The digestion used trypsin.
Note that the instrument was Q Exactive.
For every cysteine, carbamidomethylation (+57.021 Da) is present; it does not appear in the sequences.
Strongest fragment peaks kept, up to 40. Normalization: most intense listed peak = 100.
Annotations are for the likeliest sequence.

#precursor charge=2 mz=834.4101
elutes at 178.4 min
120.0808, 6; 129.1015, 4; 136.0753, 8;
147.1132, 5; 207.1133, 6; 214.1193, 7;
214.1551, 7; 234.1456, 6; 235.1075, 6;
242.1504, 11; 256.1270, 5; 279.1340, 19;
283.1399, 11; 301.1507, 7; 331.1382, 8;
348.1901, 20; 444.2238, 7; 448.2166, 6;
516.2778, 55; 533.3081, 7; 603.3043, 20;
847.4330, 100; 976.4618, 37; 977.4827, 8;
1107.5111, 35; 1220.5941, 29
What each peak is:
147.1132 → y1 +K
234.1456 → y2 +S
348.1901 → y3 +N
516.2778 → y5 +PA
603.3043 → y6 +S
847.4330 → y8 +PF
976.4618 → y9 +E
1107.5111 → y10 +M
1220.5941 → y11 +L
214.1193 → b3 +GGV
301.1507 → b4 +S
448.2166 → b5 +F
129.1015 → y1-H2O
283.1399 → b4-H2O
207.1133 → internal SF-CO
235.1075 → internal SF
256.1270 → internal SPA
120.0808 → Imm-F
Plausible peptides:
  GGVSFLMEPFSPANSK [high]
Chemical formula: C75H114N18O23S
Monoisotopic mass: 1666.8025 Da
Precursor mass error: +1.9 ppm
Intensity explained: 83%
Protein: Uncharacterized protein (THAPSDRAFT_22483, B8C0M3)
Location: 318-333
Observed mass: 1666.806 Da
Order taken from the database: G1-V3, P9-F10, P12-A13